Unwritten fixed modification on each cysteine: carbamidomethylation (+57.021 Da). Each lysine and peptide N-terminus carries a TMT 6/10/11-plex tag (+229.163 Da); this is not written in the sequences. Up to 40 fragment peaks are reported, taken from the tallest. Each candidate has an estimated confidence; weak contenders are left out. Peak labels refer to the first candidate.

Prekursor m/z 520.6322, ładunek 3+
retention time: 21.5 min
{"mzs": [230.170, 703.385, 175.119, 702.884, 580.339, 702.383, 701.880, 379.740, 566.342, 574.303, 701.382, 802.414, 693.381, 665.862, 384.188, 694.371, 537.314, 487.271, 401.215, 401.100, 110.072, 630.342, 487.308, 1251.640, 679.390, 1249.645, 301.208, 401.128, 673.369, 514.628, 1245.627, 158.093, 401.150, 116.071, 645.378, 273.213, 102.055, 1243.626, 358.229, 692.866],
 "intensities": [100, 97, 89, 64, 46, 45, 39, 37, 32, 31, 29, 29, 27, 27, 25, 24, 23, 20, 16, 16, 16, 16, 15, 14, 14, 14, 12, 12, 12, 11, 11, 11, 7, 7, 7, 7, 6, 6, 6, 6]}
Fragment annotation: 175.12 (y1 +R); 401.22 (y3 +PE); 379.74 (y4^2 +K); 537.31 (y7^2 +SVE); 630.34 (y9^2 +GE); 301.21 (b1 +A); 358.23 (b2 +G); 487.27 (b3 +E); 574.30 (b4 +S); 673.37 (b5 +V); 802.41 (b6 +E); 580.34 (b7^2 +K); 693.38 (b9^2 +PE); 158.09 (y1-17); 384.19 (y3-17); 273.21 (a1); 645.38 (a5); 514.63 (prec-18^3); 487.31 (int EK); 102.06 (immonium E); 230.17 (cleaved tag)
Likeliest peptide: AGESVEKPER (0.99)
Theoretical neutral mass: 1558.8721 Da
Precursor mass error: +1.7 ppm
Cleavages seen: 8 of 9
Protein match: DNA (cytosine-5)-methyltransferase 1 (Dnmt1, Q9Z330)
Measured neutral mass: 1558.875 Da

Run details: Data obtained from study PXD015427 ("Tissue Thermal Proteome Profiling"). Sample source (organism): Rattus norvegicus. Peptides were generated by digestion with trypsin. Spectra were recorded on Q Exactive using HCD fragmentation.